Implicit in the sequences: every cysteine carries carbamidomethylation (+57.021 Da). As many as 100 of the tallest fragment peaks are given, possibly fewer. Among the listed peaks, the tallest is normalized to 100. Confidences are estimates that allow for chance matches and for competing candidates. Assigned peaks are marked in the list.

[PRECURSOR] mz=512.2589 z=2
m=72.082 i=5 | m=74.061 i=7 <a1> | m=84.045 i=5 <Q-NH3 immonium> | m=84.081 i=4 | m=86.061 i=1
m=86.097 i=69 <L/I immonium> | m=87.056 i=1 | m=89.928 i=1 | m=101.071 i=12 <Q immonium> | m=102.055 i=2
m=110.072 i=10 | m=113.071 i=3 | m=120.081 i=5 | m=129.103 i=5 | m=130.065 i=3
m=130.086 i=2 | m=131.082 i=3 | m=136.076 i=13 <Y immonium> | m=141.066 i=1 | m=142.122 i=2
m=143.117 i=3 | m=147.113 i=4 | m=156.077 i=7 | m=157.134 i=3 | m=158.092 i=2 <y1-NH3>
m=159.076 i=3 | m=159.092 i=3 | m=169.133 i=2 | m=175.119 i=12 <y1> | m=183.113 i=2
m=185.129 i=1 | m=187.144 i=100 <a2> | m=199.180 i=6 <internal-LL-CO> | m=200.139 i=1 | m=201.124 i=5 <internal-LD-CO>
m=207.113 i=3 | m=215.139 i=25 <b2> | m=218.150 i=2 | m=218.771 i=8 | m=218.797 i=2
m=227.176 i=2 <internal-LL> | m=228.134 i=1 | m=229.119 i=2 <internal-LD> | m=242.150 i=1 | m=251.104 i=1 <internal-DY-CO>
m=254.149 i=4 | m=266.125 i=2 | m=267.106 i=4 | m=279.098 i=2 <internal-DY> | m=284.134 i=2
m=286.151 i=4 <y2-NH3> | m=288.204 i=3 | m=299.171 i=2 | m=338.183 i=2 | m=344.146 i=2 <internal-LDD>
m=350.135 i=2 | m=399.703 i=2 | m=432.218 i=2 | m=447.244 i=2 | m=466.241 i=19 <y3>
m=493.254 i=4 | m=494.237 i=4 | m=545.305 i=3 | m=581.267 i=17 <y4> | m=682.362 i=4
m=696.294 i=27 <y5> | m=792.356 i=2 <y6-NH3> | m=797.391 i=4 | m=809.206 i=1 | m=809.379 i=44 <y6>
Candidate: TLLDDYQR (prob. 99%)
Modified residues: none; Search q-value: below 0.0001; Precursor neutral mass: 1022.503 Da; Residues whose order the peaks leave open: T1-L2, Y6-Q7

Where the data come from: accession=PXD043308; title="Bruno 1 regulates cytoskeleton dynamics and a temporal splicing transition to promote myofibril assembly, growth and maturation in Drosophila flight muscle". The sample originates from Drosophila melanogaster. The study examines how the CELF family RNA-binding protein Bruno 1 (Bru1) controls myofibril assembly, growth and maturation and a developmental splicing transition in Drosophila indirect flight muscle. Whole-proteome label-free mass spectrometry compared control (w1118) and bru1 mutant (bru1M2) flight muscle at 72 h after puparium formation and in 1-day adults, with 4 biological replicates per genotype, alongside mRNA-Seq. The sample: material: flight muscle. Proteolysis: trypsin. Note that the data were acquired on Q Exactive HF with HCD fragmentation.